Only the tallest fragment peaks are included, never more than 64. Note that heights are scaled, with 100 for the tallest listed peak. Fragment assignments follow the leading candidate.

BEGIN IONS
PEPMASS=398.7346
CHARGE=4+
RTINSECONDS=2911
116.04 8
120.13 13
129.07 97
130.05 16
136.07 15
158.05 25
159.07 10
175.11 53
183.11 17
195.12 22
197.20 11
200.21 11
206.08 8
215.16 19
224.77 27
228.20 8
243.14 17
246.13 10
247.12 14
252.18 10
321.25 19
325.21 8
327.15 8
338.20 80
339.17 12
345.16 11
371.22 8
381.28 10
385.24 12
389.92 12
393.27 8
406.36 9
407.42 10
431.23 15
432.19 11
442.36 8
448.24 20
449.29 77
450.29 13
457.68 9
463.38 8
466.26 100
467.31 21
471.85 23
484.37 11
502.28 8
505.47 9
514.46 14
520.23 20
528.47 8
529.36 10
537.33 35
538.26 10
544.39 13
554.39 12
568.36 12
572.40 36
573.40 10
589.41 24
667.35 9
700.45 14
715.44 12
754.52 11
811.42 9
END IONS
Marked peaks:
175.11 y1
338.20 y2
466.26 y3
537.33 y4
228.20 b2
572.40 b6
700.45 b7
407.42 b8++
471.85 b9++
528.47 b10++
448.24 y3-H2O
520.23 y4-NH3
554.39 b6-H2O
200.21 a2
431.23 a5
544.39 a6
136.07 imm(Y)
467.31 y3 13C
538.26 y4 13C
573.40 b6 13C
Suggested sequence: KVSGSIKLELAQYR
Confidence: 99%
Other contenders: -
Molecular formula: C71H122N20O21
Calculated monoisotopic mass: 1590.9093 Da
Mass error: -0.0 ppm
Matched intensity: 42%
Bonds covered: 9 of 13
Measured neutral mass: 1590.909 Da
Order not shown by the fragments: K1-V2, S3-I6

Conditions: The study's record names Rhizobium sp. Leaf68 and Sphingomonas sp. Leaf257. Two leaf commensal bacteria, Sphingomonas Leaf257 and Rhizobium Leaf68, were recovered from Arabidopsis phyllosphere after mono- or co-colonization and their proteomes compared. Growth on agar served as a reference to in planta conditions. The aim was to test whether co-occurrence shifts proteome allocation. Digestion of the proteins employed trypsin. Fragmentation: HCD; instrument: Orbitrap Fusion. The fragment scans are low resolution (about ±0.5 m/z).